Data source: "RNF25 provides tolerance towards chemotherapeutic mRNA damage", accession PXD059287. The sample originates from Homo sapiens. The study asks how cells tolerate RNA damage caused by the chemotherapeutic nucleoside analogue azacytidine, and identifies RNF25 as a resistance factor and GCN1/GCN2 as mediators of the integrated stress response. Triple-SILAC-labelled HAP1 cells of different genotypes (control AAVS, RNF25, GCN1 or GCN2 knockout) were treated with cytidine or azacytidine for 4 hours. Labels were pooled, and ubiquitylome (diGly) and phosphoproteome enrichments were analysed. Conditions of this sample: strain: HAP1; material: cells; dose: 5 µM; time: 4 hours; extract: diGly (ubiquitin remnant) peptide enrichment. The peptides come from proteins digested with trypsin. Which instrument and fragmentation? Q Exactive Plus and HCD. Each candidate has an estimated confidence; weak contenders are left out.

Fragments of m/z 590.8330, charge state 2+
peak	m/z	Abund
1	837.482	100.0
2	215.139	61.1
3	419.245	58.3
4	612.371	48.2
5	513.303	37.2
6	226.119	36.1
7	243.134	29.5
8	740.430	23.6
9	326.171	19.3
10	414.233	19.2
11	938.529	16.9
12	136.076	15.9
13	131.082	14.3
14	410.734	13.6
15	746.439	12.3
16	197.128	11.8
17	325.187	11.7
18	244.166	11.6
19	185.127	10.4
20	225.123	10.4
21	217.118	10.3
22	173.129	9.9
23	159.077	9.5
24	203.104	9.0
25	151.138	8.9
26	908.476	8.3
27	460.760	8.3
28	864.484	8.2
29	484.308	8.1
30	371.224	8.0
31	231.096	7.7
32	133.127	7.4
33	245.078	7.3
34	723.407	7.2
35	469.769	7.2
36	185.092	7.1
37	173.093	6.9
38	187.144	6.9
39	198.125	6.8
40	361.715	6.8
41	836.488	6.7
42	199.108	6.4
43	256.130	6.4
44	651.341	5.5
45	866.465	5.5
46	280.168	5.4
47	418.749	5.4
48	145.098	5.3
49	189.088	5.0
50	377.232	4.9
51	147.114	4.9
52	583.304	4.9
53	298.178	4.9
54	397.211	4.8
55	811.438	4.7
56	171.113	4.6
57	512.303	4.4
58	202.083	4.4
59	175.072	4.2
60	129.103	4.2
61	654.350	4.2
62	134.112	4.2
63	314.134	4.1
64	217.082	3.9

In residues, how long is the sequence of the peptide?
It contains 11 residues.

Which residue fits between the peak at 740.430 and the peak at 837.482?
The step is 97.052; proline (P) has residue mass 97.053 and matches it.

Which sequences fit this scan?
ELTPQVVSAAR[Label:13C(6)15N(4)] 99%

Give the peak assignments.
185.127: y1, 414.233: y4, 513.303: y5, 612.371: y6, 740.430: y7, 837.482: y8, 419.245: y8^2, 938.529: y9, 469.769: y9^2, 243.134: b2, 397.211: y4-NH3, 298.178: y6-NH3^2, 723.407: y7-NH3, 361.715: y7-H2O^2, 410.734: y8-NH3^2, 460.760: y9-H2O^2, 225.123: b2-H2O, 326.171: b3-H2O, 651.341: b6-NH3, 908.476: b9-NH3, 215.139: a2, 131.082: int. SA-CO, 159.077: int. SA, 171.113: int. TP-CO, 198.125: int. PQ-CO, 199.108: int. TP, 226.119: int. PQ, 325.187: int. PQV

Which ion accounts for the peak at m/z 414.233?
The signal at m/z 414.233 corresponds to y4, namely the last 4 residues (SAAR), charge 1+.

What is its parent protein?
Vinculin (VCL, P18206), residues 670 to 680.

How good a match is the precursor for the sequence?
Since the calculated m/z is 590.8316, the error works out to +2.3 ppm.

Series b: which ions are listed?
b2.